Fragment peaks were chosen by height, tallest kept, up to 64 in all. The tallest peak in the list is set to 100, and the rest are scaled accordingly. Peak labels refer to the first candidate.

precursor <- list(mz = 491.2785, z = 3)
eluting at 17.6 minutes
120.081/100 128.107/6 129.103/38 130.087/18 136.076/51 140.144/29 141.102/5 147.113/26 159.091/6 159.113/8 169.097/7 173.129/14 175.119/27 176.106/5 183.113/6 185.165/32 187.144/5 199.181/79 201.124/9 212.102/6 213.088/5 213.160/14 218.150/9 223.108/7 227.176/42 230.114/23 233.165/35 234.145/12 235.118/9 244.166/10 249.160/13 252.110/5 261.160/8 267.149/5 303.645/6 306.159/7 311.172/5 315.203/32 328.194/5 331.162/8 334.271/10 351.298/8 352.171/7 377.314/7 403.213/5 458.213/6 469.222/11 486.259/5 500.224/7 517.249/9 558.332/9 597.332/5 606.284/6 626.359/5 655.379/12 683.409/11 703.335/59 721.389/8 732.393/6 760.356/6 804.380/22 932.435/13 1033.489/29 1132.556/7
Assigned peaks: 175.12 y1 +R, 306.16 y2 +M, 469.22 y3 +Y, 235.12 y3 2+, 606.28 y4 +H, 303.65 y4 2+, 703.34 y5 +P, 352.17 y5 2+, 804.38 y6 +T, 932.44 y7 +Q, 1033.49 y8 +T, 517.25 y8 2+, 1132.56 y9 +V, 227.18 b2 +IL, 458.21 y7-NH3 2+, 199.18 a2, 331.16 internal TQT, 136.08 imm Y
Best match: ILIVTQTPHYMR
How sure: high
Other candidates: none
PTMs: none
Chemical formula: C67H110N18O17S
Precursor error: +8.1 ppm
Share of listed intensity explained: 39%
Bonds covered: 10 of 11
Source protein: La-related protein 1 (LARP1, Q6PKG0)
Residues: 643-654
Precursor neutral mass: 1470.814 Da

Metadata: This sample is of Homo sapiens origin. Experimental condition: strain: Panc-1; material: pancreatic ductal adenocarcinoma cells; treatment: pull-down with bait Flag-PAI-1; extract: anti-Flag immunoprecipitate. Peptides were generated by digestion with trypsin. Instrument = Q Exactive Plus; fragmentation = HCD.